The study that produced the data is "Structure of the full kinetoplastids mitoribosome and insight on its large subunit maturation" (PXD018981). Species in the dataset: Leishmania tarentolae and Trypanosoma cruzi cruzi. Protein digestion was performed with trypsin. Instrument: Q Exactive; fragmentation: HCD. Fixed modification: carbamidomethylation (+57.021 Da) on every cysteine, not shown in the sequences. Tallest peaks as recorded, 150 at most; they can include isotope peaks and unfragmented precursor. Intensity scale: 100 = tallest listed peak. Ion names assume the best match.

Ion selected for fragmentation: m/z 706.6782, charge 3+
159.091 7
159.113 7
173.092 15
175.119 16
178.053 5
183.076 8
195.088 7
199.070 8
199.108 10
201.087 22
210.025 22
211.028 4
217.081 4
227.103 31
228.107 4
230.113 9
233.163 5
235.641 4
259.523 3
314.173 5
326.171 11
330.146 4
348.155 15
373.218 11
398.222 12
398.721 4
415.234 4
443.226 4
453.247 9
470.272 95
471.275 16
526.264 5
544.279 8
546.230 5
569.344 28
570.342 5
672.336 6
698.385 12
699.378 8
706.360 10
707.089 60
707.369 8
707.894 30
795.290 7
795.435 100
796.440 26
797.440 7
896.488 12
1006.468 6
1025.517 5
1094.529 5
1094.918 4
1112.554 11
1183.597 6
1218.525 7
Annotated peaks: a2 173.092, y1 175.119, b2-H2O 183.076, internal SE-H2O 199.070, internal TP 199.108, b2 201.087, internal SE 217.081, internal PE 227.103, internal PE isotope 228.107, internal TQ 230.113, y4^2 235.641, internal PEV 326.171, b3-H2O 330.146, b3 348.155, y3 373.218, y7^2 398.222, y7^2 isotope 398.721, b4-H2O 443.226, y4-NH3 453.247, y4 470.272, y4 isotope 471.275, b5-H2O 544.279, y5 569.344, y5 isotope 570.342, b6-H2O 672.336, y6 698.385, y7 795.435, y7 isotope 796.440, y7 2nd isotope 797.440, y8 896.488, b9 1006.468, y9 1025.517, y10 1112.554, y11 1183.597
Call: EAFLTQMNASETPEVPPTR
Confidence: 0.99
Modifications: none; Calculated monoisotopic mass: 2117.0099 Da; Error: +1.3 ppm; Matched intensity: 71%; Cleavages seen: 12 of 18; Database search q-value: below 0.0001; Protein: Uncharacterized protein (LtaPh_3300100, A0A640KW45)